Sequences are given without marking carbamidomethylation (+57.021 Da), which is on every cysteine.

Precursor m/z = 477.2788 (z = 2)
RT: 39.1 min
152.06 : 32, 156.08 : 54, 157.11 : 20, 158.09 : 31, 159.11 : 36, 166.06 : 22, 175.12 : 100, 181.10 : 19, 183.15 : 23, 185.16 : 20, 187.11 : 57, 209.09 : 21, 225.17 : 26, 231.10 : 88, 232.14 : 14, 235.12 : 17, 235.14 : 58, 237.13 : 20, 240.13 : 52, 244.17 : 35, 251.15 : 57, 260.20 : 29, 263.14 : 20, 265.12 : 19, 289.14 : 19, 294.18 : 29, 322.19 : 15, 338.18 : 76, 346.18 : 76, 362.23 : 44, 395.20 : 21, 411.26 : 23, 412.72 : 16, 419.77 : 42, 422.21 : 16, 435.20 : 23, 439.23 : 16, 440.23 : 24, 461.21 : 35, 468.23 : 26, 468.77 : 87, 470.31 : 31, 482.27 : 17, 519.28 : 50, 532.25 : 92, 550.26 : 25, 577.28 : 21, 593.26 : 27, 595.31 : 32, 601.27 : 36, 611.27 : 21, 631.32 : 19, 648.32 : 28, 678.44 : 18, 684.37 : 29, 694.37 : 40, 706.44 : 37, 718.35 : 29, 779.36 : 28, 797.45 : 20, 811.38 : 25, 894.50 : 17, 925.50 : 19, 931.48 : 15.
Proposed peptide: RLLSPRPD
ID confidence: high, 99%
Chemical formula: C41H72N14O12; Monoisotopic mass: 952.5454 Da; Error: -2.5 ppm; Share of listed intensity explained: 16%; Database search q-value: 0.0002; Protein match: Transcriptional regulator, TetR family (SPO1780, Q5LSI8); Position in protein: 198-205; Precursor neutral mass: 952.543 Da
Interpreted peaks:
m/z 231.10: y2
m/z 362.23: b6++
m/z 468.77: precursor-NH3++
m/z 470.31: b4
m/z 684.37: y6
m/z 706.44: b6-NH3
m/z 797.45: y7
Apparently also in the isolation window: IHADSSVSVADNGR (3+, m/z 476.57): y1 175.12, y2 232.14, b2 251.15, b3 322.19, y3 346.18, y4 461.21, y5 532.25, y6 631.32, y7 718.35

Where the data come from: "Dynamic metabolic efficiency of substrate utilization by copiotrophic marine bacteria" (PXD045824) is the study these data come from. Species listed for the study: Alteromonas macleodii and Ruegeria pomeroyi DSS-3. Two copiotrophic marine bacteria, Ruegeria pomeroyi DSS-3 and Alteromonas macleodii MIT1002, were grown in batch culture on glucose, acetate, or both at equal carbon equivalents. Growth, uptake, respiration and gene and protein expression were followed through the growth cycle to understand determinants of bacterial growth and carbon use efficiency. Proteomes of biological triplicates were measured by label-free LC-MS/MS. Sample details: strain: DSS-3; material: cells; medium: glucose + acetate. Protease used: trypsin. Analysis was carried out on Orbitrap Fusion.